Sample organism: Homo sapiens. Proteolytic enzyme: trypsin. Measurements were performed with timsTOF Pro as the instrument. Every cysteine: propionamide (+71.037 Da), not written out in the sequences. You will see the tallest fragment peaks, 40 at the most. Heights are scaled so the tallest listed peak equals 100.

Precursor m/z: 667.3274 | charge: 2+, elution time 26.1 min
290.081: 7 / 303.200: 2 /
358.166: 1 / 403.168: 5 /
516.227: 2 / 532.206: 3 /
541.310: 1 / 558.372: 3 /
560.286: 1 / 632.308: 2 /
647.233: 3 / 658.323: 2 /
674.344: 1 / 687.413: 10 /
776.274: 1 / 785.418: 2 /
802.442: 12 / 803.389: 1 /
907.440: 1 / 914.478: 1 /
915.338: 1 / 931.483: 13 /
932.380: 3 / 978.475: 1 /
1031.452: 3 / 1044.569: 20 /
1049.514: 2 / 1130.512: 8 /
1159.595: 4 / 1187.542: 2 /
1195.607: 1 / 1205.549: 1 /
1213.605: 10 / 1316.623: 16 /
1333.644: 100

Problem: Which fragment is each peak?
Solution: b2 at 290.081, y3 at 303.200, b3 at 403.168, b8++ at 516.227, b4 at 532.206, y5 at 558.372, b5 at 647.233, precursor-H2O++ at 658.323, y6 at 687.413, b6 at 776.274, y7-NH3 at 785.418, y7 at 802.442, y8 at 931.483, b7 at 932.380, b8 at 1031.452, y9 at 1044.569, b9 at 1130.512, y10 at 1159.595, b10 at 1187.542, precursor at 1333.644

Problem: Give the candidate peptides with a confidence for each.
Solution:
1. CDLEDERVVGK, 0.99

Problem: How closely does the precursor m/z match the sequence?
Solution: From the calculated m/z, 667.3245, an error of +4.4 ppm follows.